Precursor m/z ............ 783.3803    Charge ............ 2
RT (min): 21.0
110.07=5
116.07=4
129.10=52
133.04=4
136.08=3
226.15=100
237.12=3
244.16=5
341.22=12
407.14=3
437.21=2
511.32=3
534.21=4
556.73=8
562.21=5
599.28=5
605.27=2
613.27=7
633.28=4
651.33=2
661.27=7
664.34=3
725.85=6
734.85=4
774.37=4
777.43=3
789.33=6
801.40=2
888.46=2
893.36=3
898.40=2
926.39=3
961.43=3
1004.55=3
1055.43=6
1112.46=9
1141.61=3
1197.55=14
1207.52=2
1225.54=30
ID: YTC(+57.02)HVQHEGLPKP (0.99)
Calculated mass: 1564.7456 Da; Neutral mass: 1564.746 Da; Specificity: one end was not made by the enzyme; Residues the ladder does not order: Y1-C3
Annotation: 116.07 -> y1 | 244.16 -> y2 | 341.22 -> y3 | 511.32 -> y5 | 777.43 -> y7 | 1004.55 -> y9 | 1141.61 -> y10 | 562.21 -> b4 | 661.27 -> b5 | 789.33 -> b6 | 926.39 -> b7 | 1055.43 -> b8 | 1112.46 -> b9 | 556.73 -> b9 2+ | 1225.54 -> b10 | 613.27 -> b10 2+ | 725.85 -> b12 2+ | 226.15 -> y2-H2O | 888.46 -> y8-NH3 | 407.14 -> b3-H2O | 1207.52 -> b10-H2O | 237.12 -> a2 | 534.21 -> a4 | 633.28 -> a5 | 898.40 -> a7 | 1197.55 -> a10 | 774.37 -> precursor-H2O 2+ | 437.21 -> int HEGL | 110.07 -> imm. H | 133.04 -> imm. C(cam) | 136.08 -> imm. Y

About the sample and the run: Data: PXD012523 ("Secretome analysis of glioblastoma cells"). organism=Homo sapiens. The sample: strain: LN308 glioblastoma cell line; material: conditioned medium (secretome); medium: serum-free DMEM; extract: ethanol-precipitated proteins, tryptic digest. The proteins underwent trypsin digestion. The spectra come from Q Exactive, and fragmentation was by HCD.